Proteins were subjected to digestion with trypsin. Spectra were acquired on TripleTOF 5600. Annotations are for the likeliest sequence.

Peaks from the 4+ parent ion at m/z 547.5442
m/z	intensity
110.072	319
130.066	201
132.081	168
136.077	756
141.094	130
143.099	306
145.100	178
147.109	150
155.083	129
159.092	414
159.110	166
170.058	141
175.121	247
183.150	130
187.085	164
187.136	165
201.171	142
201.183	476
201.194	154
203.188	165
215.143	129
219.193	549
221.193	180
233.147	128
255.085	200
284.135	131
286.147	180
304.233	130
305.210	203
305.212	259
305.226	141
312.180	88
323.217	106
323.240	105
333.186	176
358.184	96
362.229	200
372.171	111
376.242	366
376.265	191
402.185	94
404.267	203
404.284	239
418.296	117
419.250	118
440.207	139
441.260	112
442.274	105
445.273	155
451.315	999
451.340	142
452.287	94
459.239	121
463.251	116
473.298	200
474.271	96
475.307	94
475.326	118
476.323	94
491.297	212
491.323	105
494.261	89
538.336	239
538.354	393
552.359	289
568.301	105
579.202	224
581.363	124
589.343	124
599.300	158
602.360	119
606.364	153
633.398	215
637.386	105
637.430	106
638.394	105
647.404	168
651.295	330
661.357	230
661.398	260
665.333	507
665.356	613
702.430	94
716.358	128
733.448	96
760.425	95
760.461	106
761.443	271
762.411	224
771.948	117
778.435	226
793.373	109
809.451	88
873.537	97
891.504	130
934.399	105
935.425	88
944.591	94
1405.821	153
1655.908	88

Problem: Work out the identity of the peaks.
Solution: 110.072 -> H immonium, 136.077 -> Y immonium, 175.121 -> y1, 305.212 -> cleaved tag, 312.180 -> y2, 333.186 -> y6++, 404.284 -> b1, 473.298 -> b2-H2O, 491.323 -> b2, 568.301 -> y5, 647.404 -> b4, 665.356 -> y6, 778.435 -> y7, 891.504 -> y8

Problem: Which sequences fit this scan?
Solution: [iTRAQ8plex]-VSVGDYEELIIPQGAHR (secure)

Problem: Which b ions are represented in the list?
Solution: b1, b2 and b4.

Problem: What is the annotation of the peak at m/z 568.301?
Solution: The annotation at m/z 568.301 is y5, which stands for the last 5 residues (QGAHR), charge 1+.

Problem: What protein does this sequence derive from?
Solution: J domain-containing protein (Ahy_A05g024565, A0A445D6P8), residues 555 to 571; it is shared, with other genes numbering 1.

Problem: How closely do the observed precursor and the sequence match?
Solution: Theoretical m/z = 547.5482, thus error = -7.4 ppm.